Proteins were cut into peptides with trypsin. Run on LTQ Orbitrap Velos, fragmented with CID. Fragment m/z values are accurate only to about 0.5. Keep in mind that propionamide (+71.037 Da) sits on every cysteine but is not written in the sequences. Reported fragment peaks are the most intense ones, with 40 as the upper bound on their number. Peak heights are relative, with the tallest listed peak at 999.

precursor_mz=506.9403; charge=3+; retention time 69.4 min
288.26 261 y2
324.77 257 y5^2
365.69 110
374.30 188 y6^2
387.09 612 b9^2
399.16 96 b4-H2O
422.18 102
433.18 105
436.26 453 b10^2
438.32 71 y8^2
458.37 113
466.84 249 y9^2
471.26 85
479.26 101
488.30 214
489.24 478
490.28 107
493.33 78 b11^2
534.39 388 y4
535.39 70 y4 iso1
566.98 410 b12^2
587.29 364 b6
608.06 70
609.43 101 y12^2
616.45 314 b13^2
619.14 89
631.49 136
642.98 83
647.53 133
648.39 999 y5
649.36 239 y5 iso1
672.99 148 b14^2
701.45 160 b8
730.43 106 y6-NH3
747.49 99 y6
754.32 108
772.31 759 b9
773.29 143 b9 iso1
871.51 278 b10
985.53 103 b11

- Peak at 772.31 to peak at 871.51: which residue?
  The observed gap, 99.20, agrees with the residue mass of valine (V), 99.07.

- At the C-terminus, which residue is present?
  Arginine, written R.

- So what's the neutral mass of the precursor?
  Take the m/z, subtract 1.00728, multiply what remains by 3, and you get 1517.799 Da.

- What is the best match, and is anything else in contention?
  FGPDGIGGAVNFVLR
How sure: firm

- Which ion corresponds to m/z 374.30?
  That peak, m/z 374.30, is y6^2: the last 6 residues (VNFVLR), charge 2+.

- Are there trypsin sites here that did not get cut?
  No site was missed.

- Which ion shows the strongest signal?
  m/z 648.39 is assigned as y5, that is, the last 5 residues (NFVLR), charge 1+.